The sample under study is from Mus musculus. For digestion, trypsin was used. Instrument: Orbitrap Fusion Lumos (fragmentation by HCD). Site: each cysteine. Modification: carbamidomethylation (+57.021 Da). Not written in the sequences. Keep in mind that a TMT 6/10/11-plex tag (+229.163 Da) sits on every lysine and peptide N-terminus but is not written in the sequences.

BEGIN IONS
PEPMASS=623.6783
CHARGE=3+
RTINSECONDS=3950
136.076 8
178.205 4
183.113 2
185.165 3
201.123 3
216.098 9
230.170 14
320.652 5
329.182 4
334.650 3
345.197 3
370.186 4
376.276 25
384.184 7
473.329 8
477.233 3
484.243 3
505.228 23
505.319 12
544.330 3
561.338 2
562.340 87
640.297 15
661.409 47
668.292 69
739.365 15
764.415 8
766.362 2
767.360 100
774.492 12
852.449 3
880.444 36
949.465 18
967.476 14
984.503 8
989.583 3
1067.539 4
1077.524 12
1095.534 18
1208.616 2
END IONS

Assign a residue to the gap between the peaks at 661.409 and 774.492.
Observed 113.083, residue mass 113.084, matched to leucine or isoleucine (L/I).

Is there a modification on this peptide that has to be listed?
No modification to report.

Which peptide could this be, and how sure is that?
DCYVLSQLVGEK
Match confidence: 0.99
Alternative assignments: none

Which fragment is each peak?
mz,ion
136.076,immonium Y
183.113,internal LS-H2O
201.123,internal LS
216.098,internal SQ
230.170,tag ion
329.182,internal LSQ
345.197,b1
376.276,y1
477.233,a2
505.228,b2
505.319,y2
544.330,y3-H2O
562.340,y3
640.297,a3
661.409,y4
668.292,b3
739.365,a4
767.360,b4
774.492,y5
852.449,a5
880.444,b5
949.465,b6-H2O
967.476,b6
989.583,y7
1067.539,a7
1077.524,b7-H2O
1095.534,b7
1208.616,b8

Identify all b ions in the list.
b1, b2, b3, b4, b5, b6, b7 and b8.

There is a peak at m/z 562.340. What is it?
The annotation at m/z 562.340 is y3, which stands for the last 3 residues (GEK), charge 1+.

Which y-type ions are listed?
y1, y2, y3, y4, y5 and y7.

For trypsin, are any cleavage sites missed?
It has none.